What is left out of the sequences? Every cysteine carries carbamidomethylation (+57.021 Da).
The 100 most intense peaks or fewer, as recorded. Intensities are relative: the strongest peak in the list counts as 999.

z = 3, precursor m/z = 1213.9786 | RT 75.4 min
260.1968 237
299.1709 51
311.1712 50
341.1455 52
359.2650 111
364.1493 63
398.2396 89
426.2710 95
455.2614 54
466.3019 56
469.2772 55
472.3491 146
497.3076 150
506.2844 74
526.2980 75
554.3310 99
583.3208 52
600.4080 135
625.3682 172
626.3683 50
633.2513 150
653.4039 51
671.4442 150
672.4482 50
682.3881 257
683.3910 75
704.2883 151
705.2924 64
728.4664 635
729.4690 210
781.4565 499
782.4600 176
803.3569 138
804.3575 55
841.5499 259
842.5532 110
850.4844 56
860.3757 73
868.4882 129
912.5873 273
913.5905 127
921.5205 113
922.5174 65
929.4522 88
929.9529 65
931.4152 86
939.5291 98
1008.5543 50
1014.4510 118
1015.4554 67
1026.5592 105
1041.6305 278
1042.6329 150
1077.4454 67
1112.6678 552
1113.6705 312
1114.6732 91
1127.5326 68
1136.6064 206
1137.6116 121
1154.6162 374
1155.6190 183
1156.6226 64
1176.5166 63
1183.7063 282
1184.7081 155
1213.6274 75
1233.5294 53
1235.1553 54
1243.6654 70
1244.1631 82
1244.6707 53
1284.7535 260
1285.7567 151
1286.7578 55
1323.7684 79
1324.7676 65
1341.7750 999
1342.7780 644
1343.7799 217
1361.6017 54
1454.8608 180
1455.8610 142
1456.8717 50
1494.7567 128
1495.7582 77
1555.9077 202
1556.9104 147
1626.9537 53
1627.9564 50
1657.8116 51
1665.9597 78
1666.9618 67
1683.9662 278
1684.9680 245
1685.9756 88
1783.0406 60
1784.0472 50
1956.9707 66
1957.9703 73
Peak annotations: 260.1968 is y2 +LK, 359.2650 is y3 +V, 472.3491 is y4 +L, 600.4080 is y5 +Q, 671.4442 is y6 +A, 728.4664 is y7 +G, 841.5499 is y8 +L, 912.5873 is y9 +A, 1041.6305 is y10 +E, 1112.6678 is y11 +A, 1183.7063 is y12 +A, 1284.7535 is y13 +T, 1341.7750 is y14 +G, 1454.8608 is y15 +I, 1555.9077 is y16 +T, 1626.9537 is y17 +A, 1683.9662 is y18 +G, 1783.0406 is y19 +V, 1243.6654 is y26++, 426.2710 is b4, 497.3076 is b5 +A, 554.3310 is b6 +G, 625.3682 is b7 +A, 682.3881 is b8 +G, 781.4565 is b9 +V, 868.4882 is b10 +S, 939.5291 is b11 +A, 1026.5592 is b12 +S, 1154.6162 is b13 +Q, 1494.7567 is b17, 1657.8116 is b18 +Y, 1956.9707 is b21 +EAV, 1323.7684 is y14-H2O, 1665.9597 is y18-H2O, 1235.1553 is y26-NH3++, 850.4844 is b10-H2O, 921.5205 is b11-H2O, 1008.5543 is b12-H2O, 1136.6064 is b13-H2O, 299.1709 is VQA internal, 341.1455 is QPD internal, 364.1493 is AYE internal, 398.2396 is VVQA internal, 633.2513 is PDGAYE internal, 626.3683 is b7 isotope, 672.4482 is y6 isotope, 683.3910 is b8 isotope, 729.4690 is y7 isotope, 782.4600 is b9 isotope, 842.5532 is y8 isotope, 913.5905 is y9 isotope, 922.5174 is b11-H2O isotope, 1042.6329 is y10 isotope, 1113.6705 is y11 isotope, 1114.6732 is y11 2nd isotope, 1137.6116 is b13-H2O isotope, 1155.6190 is b13 isotope, 1156.6226 is b13 2nd isotope, 1184.7081 is y12 isotope, 1244.1631 is y26++ isotope, 1244.6707 is y26++ 2nd isotope, 1285.7567 is y13 isotope, 1286.7578 is y13 2nd isotope, 1324.7676 is y14-H2O isotope, 1342.7780 is y14 isotope, 1343.7799 is y14 2nd isotope, 1455.8610 is y15 isotope, 1456.8717 is y15 2nd isotope, 1495.7582 is b17 isotope, 1556.9104 is y16 isotope, 1627.9564 is y17 isotope, 1666.9618 is y18-H2O isotope, 1684.9680 is y18 isotope, 1685.9756 is y18 2nd isotope, 1784.0472 is y19 isotope, 1957.9703 is b21 isotope
Assignment: VVVQAGAGVSASQPDGAYEAVGATIGTAAEALGAQLVLK (0.99)
Modified residues: none
Formula: C159H263N43O54
Calculated mass: 3638.9156 Da
Precursor error: -0.4 ppm
Matched intensity: 88%
Neutral mass: 3638.914 Da
Order not shown by the fragments: V1-Q4, P14-A17, E19-A20, L38-K39

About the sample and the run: The biological source of the sample is Cupriavidus necator H16. Sample details: strain: H16 (DSM 428); genome: GCA_000009285.2; material: whole cells; setting: chemostat steady state; medium: minimal medium, ammonium limitation (fructose carbon source); dilution rate: 0.20 per hour. enzyme=trypsin. Fragmentation: HCD; instrument: Q Exactive HF.